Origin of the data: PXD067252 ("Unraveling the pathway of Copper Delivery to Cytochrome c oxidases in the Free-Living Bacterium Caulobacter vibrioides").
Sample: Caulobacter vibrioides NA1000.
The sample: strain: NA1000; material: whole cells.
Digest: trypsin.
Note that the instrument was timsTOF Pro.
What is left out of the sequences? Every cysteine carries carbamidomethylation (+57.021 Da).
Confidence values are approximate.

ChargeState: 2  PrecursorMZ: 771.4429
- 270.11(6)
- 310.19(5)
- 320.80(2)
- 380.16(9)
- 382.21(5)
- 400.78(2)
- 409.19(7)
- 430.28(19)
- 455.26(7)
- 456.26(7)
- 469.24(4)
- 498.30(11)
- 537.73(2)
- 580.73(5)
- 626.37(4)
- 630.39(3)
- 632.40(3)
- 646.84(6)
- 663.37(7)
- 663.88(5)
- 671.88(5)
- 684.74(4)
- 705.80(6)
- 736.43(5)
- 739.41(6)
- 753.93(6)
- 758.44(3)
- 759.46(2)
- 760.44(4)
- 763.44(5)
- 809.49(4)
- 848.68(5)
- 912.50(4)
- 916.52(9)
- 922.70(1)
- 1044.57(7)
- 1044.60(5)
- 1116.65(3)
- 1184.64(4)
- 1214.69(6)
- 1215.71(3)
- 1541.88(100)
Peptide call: AKQAVQSAQSLALAR, probability 99%
Theoretical neutral mass: 1540.8685 Da | Precursor mass error: +1.8 ppm | Bonds covered: 7 of 14 | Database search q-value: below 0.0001 | Protein: Chaperone protein ClpB (clpB, Q9A9T4) | Taxon: Caulobacter vibrioides | Order not shown by the fragments: A1-K2, A4-V5, S7-A8, S10-L11, A12-R15
Fragment matches:
430.28,y4
630.39,y6
758.44,y7
916.52,y9
1044.57,y10
1214.69,y12
671.88,y13++
498.30,b5
626.37,b6
912.50,b9
663.37,y13-NH3++
382.21,b4-NH3
1541.88,precursor